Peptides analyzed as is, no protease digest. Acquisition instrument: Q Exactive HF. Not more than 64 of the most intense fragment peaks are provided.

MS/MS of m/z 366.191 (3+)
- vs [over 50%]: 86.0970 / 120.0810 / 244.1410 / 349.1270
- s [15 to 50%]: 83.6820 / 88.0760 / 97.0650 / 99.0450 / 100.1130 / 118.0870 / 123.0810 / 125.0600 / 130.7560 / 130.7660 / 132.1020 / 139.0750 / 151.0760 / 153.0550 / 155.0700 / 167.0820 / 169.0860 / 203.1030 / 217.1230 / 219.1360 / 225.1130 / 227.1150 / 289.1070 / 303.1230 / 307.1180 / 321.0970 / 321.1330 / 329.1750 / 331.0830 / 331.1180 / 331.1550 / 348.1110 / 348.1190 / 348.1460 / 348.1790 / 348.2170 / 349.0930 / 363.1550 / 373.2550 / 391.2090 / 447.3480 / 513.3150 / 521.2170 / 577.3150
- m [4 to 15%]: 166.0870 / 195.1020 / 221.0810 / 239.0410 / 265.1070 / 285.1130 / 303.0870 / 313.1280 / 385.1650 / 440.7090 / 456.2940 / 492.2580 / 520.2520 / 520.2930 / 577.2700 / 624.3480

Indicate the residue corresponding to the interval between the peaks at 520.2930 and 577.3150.
Subtraction gives 57.0220, which matches the residue mass of glycine (G) (57.0215).

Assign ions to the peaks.
118.0870 y1 +V | 373.2550 y3 +RV | 520.2930 y4 +M[+15.9949] | 577.3150 y5 +G | 244.1410 b2 +SR | 391.2090 b3 +F | 520.2520 b4 +E | 577.2700 b5 +G | 440.7090 b7^2 +M[+15.9949]R | 456.2940 y4-64 | 513.3150 y5-64 | 227.1150 b2-17 | 492.2580 a4 | 120.0810 immonium F

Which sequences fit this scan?
SRFEGM[+15.9949]RVV [99%]

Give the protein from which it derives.
Sodium channel protein type 10 subunit alpha (SCN10A, Q9Y5Y9), residues 1262 to 1270 (shared; other genes: 7).

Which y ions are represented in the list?
y1, y3, y4 and y5.

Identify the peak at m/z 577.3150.
m/z 577.3150 = y5; the last 5 residues (GMRVV), charge 1+.